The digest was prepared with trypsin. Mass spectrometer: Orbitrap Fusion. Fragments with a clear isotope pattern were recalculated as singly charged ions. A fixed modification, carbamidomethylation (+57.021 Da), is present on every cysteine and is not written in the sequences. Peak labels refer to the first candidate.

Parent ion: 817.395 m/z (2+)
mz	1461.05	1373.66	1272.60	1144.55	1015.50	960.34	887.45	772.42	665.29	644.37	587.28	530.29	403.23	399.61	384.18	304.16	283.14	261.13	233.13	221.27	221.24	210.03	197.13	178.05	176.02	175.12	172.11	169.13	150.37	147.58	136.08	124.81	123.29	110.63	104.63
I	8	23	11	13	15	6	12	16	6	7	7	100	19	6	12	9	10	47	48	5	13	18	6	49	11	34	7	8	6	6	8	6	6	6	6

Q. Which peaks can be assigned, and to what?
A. y1 175.12; b2-64 197.13; a2 233.13; b2 261.13; y2 304.16; y3 403.23; y5 644.37; y6 772.42; y7 887.45; y8 1015.50; y9 1144.55; y10 1272.60; y11 1373.66

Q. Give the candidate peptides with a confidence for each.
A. M(ox)LTQEQDQQLVER
Estimated probability: 99%

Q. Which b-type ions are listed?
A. b2.